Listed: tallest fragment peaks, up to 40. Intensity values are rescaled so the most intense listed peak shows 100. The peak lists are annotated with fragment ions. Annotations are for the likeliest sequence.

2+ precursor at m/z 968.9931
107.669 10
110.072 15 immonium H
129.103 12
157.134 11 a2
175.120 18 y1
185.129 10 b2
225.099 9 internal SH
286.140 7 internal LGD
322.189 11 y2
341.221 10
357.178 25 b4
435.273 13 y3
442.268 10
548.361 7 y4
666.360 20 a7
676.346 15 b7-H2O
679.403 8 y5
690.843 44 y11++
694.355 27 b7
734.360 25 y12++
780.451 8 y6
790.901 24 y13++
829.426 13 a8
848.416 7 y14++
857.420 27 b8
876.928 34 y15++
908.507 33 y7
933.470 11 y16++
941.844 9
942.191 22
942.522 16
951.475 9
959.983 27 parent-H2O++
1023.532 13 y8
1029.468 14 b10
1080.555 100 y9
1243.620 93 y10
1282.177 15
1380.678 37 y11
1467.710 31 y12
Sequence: ALGDLSHYGDQTMLLFR
Assignment confidence: 99%
Mods: none
Formula: C86H133N23O26S
Intensity explained: 87%
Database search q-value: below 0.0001
Protein match: ADP-ribosylglycohydrolase family protein (DVU_3282, Q725Z2)
Protein positions: 53-69
Measured neutral mass: 1935.972 Da
Order not fixed by the main ion series: none

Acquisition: The study covers Nitratidesulfovibrio vulgaris str. Hildenborough and Methanococcus maripaludis S2. Sample details: material: whole cells; medium: CCMA medium, anaerobic, 37 °C; time: stationary phase. Proteolysis was carried out with trypsin. Instrument used: Orbitrap Exploris 480. Fragmentation used: HCD.